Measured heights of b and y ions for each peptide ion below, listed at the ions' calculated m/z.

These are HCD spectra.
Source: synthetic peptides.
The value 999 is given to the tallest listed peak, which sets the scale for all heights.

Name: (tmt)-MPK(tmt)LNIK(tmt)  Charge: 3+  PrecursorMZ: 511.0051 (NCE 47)
361.211 999 b1
376.276 917 y1
408.264 129 b3 2+
458.263 59 b2
464.806 94 b4 2+
489.360 364 y2
521.828 270 b5 2+
537.376 71 y5 2+
585.902 482 y6 2+
603.403 470 y3
716.487 364 y4
815.521 24 b3

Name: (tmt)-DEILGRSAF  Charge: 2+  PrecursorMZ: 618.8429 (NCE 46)
166.086 210 y1
237.123 50 y2
345.197 340 b1
457.269 80 b6 2+
474.240 999 b2
480.257 40 y4
500.785 20 b7 2+
536.303 20 b8 2+
537.278 80 y5
587.324 759 b3
650.362 90 y6
700.408 300 b4
757.429 160 b5
763.446 110 y7
892.489 270 y8

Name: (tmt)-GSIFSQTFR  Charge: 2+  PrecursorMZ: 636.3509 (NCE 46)
175.119 689 y1
287.192 200 b1
322.187 170 y2
374.224 779 b2
423.235 90 y3
487.308 999 b3
551.294 40 y4
634.376 559 b4
638.326 90 y5
721.408 220 b5
785.394 70 y6
849.467 90 b6
898.478 30 y7
985.510 20 y8

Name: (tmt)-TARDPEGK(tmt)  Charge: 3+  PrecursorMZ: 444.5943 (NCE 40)
279.682 400 b3 2+
330.200 669 y4 2+
331.218 240 b1
337.195 999 b4 2+
376.276 340 y1
387.713 80 y5 2+
402.255 210 b2
433.297 919 y2
450.243 80 b6 2+
501.283 80 y7 2+
562.340 310 y3
659.393 829 y4
673.383 110 b4
774.419 140 y5

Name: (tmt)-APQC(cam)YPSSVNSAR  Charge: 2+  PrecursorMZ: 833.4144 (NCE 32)
175.119 170 y1
246.156 30 y2
301.207 989 b1
333.188 30 y3
398.260 30 b2
409.212 10 y8 2+
447.231 40 y4
526.319 80 b3
546.299 30 y5
633.331 30 y6
683.314 330 y12 2+
686.349 140 b4
720.363 30 y7
817.416 470 y8
849.413 260 b5
980.480 150 y9
1033.497 40 b7
1120.529 50 b8
1140.510 210 y10
1219.598 50 b9
1268.569 50 y11
1333.641 40 b10
1365.622 999 y12
1420.673 20 b11
1491.710 60 b12

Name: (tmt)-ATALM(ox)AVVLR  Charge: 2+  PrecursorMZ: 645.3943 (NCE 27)
175.119 999 y1
288.203 105 y2
301.207 473 b1
387.271 53 y3
402.255 210 b2
473.292 263 b3
557.377 158 y5
586.376 263 b4

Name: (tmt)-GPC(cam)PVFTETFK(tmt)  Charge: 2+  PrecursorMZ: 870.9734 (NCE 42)
287.192 999 b1
376.276 669 y1
384.244 120 b2
523.344 260 y2
544.275 619 b3
624.392 250 y3
641.328 90 b4
740.396 240 b5
753.434 90 y4
854.482 120 y5
887.465 100 b6
988.512 50 b7
1001.551 110 y6
1100.619 20 y7
1117.555 50 b8
1197.672 70 y8
1218.603 20 b9

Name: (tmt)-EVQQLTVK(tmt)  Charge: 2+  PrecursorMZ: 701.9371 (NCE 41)
359.213 909 b1
376.276 999 y1
458.281 490 b2
475.344 260 y2
576.392 450 y3
586.340 350 b3
689.476 310 y4
714.398 529 b4
817.534 180 y5
827.482 290 b5
928.530 280 b6
945.593 150 y6
1027.599 60 b7
1044.661 80 y7

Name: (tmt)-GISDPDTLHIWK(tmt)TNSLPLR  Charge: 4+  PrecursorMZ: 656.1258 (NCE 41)
175.119 200 y1
287.192 70 b1
385.256 100 y3
400.276 110 b2
487.308 90 b3
498.340 30 y4
531.986 40 y11 3+
579.364 120 y8 2+
583.306 60 b9 2+
585.372 50 y5
602.335 999 b4
639.848 10 b10 2+
672.404 539 y9 2+
699.415 60 y6
728.945 350 y10 2+
797.475 170 y11 2+
800.462 90 y7
814.414 250 b6
904.541 10 y13 2+
915.462 140 b7
962.041 10 b13 2+
1028.546 100 b8
1157.720 20 y8
1343.800 20 y9

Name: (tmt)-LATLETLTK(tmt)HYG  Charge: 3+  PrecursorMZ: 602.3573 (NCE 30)
239.103 70 y2
343.254 70 b1
376.162 410 y3
417.737 120 y5 2+
474.279 110 y6 2+
515.339 80 b3
524.803 260 y7 2+
628.423 170 b4
715.455 999 b9 2+
733.419 140 y4
757.466 270 b5
783.985 180 b10 2+
834.467 210 y5
858.513 210 b6
971.597 60 b7
1048.599 60 y7

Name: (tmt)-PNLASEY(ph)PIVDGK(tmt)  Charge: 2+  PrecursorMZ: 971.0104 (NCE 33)
376.276 270 y1
433.297 999 y2
441.266 110 b2
548.324 170 y3
554.350 220 b3
625.387 310 b4
647.393 110 y4
712.419 120 b5
841.462 170 b6
857.529 210 y6
1084.491 140 b7
1100.559 110 y7
1229.602 40 y8
1294.628 50 b9
1316.634 140 y9
1387.671 80 y10
1393.697 50 b10
1500.755 30 y11
1508.724 210 b11
1565.745 30 b12

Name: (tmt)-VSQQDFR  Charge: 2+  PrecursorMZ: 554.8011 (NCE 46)
175.119 360 y1
322.187 999 y2
329.239 210 b1
416.271 140 b2
437.214 20 y3
544.329 110 b3
672.388 30 b4
780.363 30 y6
787.415 90 b5

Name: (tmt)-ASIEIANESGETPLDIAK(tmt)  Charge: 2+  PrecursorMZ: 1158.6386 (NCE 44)
301.207 370 b1
376.276 280 y1
388.239 699 b2
447.313 230 y2
501.323 340 b3
560.397 200 y3
630.366 999 b4
675.424 70 y4
743.450 260 b5
788.508 10 y5
814.487 140 b6
885.561 100 y6
928.530 80 b7
986.608 20 y7
1057.573 40 b8
1144.605 20 b9
1201.626 10 b10
1330.669 20 b11

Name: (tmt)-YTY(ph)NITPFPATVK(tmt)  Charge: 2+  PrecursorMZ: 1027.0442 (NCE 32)
376.276 739 y1
393.234 450 b1
475.344 240 y2
494.281 170 b2
545.329 10 y8 2+
576.392 280 y3
647.429 60 y4
737.311 90 b3
744.482 789 y5
851.354 330 b4
891.550 80 y6
964.438 460 b5
988.603 999 y7
1065.486 390 b6
1089.651 390 y8
1162.538 10 b7
1202.735 70 y9
1309.607 240 b8
1316.778 60 y10
1477.697 40 b10
1559.807 30 y11
1660.855 80 y12
1677.813 20 b12